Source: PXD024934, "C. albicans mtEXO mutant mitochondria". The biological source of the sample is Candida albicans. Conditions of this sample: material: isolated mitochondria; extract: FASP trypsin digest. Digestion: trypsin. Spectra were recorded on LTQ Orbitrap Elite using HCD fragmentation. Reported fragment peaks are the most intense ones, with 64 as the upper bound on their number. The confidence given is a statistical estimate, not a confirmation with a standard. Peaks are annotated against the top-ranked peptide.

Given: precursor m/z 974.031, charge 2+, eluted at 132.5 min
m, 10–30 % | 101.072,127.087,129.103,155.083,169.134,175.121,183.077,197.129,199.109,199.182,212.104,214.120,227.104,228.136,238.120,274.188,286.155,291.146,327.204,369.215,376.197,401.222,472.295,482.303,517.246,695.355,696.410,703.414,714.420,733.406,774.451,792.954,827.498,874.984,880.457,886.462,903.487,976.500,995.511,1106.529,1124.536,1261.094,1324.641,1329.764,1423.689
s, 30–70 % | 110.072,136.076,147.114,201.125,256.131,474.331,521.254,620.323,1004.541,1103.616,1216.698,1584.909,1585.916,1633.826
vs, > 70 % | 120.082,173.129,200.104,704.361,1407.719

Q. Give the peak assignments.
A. 175.121 y1 +R | 376.197 y3 +SN | 703.414 y6 +TLI | 774.451 y7 +A | 903.487 y8 +E | 1004.541 y9 +T | 1103.616 y10 +V | 1216.698 y11 +L | 1584.909 y15 | 792.954 y15^2+ | 200.104 b2 +AQ | 517.246 b5 +YPG | 886.462 y8-NH3 | 183.077 b2-NH3 | 238.120 internal PGT-H2O | 256.131 internal PGT | 369.215 internal PGTL | 482.303 internal PGTLL | 101.072 imm Q | 136.076 imm Y | 1585.916 y15 isotope

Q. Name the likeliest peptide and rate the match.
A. AQYPGTLLVTEATLISNR
ID confidence: high

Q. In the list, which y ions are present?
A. y1, y3, y6, y7, y8, y9, y10, y11 and y15.

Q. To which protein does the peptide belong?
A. Probable NADPH dehydrogenase (CAALFM_C601420CA, Q5A4J9), residues 62 to 79.

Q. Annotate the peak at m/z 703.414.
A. The peak at m/z 703.414 is the ion y6, which here means the last 6 residues (TLISNR), charge 1+.